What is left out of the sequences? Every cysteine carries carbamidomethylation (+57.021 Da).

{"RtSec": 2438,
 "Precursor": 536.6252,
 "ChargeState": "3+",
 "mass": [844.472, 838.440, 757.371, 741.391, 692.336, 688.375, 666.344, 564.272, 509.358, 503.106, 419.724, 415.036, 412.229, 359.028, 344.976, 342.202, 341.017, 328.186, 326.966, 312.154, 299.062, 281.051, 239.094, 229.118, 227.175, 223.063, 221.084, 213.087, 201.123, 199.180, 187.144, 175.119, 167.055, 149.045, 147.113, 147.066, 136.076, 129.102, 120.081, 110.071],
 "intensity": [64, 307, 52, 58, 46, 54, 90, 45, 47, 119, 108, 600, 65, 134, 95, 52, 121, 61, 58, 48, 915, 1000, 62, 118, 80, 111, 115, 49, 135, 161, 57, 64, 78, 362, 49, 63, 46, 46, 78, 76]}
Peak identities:
m/z 147.113: y1
m/z 412.229: y3
m/z 741.391: y6
m/z 838.440: y7
m/z 419.724: y7 2+
m/z 129.102: y1-H2O
m/z 213.087: b2-H2O
m/z 312.154: b3-H2O
m/z 110.071: immonium H
Peptide matches:
* ETVLDIVPTDIHQK (prob. 90%)
Calculated monoisotopic mass: 1606.8566 Da
Share of listed intensity explained: 14%
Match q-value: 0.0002
Protein match: Fructose-1,6-bisphosphatase 1 (FBP1, Q3SZB7)
Location: 301-314
Neutral mass: 1606.854 Da
Order not fixed by the main ion series: E1-V7, T9-I11, H12-Q13

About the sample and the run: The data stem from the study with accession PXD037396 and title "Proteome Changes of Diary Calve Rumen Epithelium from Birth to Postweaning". Sample origin: Bos taurus. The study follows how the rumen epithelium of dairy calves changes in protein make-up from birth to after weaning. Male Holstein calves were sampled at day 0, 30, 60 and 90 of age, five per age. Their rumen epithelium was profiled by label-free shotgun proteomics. Sample conditions: strain: Holstein; material: rumen epithelium. Enzymatic digestion was performed using trypsin. The instrument in this experiment was Q Exactive HF; ions were fragmented by HCD.